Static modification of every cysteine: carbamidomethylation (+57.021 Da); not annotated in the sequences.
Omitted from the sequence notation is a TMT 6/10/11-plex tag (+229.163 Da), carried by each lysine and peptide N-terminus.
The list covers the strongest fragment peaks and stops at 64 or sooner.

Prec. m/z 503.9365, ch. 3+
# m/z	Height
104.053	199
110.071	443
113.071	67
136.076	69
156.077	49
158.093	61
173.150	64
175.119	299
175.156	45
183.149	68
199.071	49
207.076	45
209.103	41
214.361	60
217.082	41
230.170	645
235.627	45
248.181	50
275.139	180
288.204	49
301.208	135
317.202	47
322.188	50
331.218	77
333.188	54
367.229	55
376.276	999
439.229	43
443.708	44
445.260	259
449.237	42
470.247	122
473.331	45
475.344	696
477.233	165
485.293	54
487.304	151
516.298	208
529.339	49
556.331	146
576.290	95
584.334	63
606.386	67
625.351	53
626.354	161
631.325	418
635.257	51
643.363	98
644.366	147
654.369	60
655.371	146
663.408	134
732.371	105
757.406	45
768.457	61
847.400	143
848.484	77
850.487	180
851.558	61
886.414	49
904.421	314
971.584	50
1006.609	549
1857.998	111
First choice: TNADTDGMVK
P(correct): 0.99
Elemental formula: C57[13C]8H110N14[15N]2O22S
Matched intensity: 47%
Cleavages seen: 9 of 9
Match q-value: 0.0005
Protein: Dihydrolipoyl dehydrogenase, mitochondrial (DLD, P09622)
Position in protein: 431-440
Residues whose order the peaks leave open: none
Ion assignments: 376.276: y1, 475.344: y2, 230.170: intact tag, 631.325: b4, 904.421: b7, 445.260: b2, 516.298: b3, 104.053: immonium M, 847.400: b6, 663.408: y4, 732.371: b5, 331.218: b1, 606.386: y3, 886.414: b7-H2O

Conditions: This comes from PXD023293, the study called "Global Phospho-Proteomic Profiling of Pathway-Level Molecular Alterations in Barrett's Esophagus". The sample analysed here came from Homo sapiens. The sample: material: esophageal biopsy; multiplexed: Barrett's esophagus, paired adjacent normal and non-Barrett's control biopsies. The protein sample was treated with trypsin for digestion. Analysis was carried out on Q Exactive HF-X. Peaks come from MaxQuant's processed lists, in which most multiply charged fragments are given as 1+.